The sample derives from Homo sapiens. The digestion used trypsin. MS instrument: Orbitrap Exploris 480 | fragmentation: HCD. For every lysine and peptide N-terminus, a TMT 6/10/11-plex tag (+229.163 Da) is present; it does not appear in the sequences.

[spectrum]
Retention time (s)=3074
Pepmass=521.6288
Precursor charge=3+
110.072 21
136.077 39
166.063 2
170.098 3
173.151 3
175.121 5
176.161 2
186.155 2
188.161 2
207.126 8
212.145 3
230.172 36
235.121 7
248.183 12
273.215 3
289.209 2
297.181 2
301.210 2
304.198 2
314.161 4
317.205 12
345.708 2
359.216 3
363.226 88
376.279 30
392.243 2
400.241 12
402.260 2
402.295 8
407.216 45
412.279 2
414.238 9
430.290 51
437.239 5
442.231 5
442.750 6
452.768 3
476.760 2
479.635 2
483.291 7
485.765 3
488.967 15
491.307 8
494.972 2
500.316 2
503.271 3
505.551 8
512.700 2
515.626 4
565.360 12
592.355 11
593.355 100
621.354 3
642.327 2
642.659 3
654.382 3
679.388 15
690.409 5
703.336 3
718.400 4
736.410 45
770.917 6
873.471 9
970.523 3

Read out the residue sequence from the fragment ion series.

The precursor at m/z 521.6288, charge 3+, has a neutral mass of 1561.865 Da.

For the y series, read from the C-terminus and start from water plus a proton (19.018):
y1 376.279: +357.261 = K(+229.16)
y2 491.307: +115.028 = D
y3 592.355: +101.048 = T
y4 679.388: +87.033 = S
y5 736.410: +57.022 = G
y6 873.471: +137.061 = H
y7 970.523: +97.052 = P
From the last y ion to the whole peptide (MH+): 592.35 = unidentified residues

The b series is read from the N-terminus and starts from a proton (1.007):
b1 317.205: +316.198 = S with the terminal +229.16
b2 430.290: +113.085 = L/I
b3 593.355: +163.065 = Y
b4 690.409: +97.054 = P

The match is SIYPHGSTDK (calculated mass 1561.851 Da). Note that the steps do not separate L from I.

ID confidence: 0.99
Fragment matches:
110.072 imm(H)
136.077 imm(Y)
207.126 PH-CO internal
230.172 cleaved tag
235.121 PH internal
289.209 a1
317.205 b1
376.279 y1
402.295 a2
412.279 b2-H2O
414.238 b5^2+
430.290 b2
437.239 y6^2+
442.750 b6^2+
476.760 y7-H2O^2+
485.765 y7^2+
491.307 y2
515.626 p-H2O^3+
565.360 a3
592.355 y3
593.355 b3
679.388 y4
690.409 b4
718.400 y5-H2O
736.410 y5
873.471 y6
970.523 y7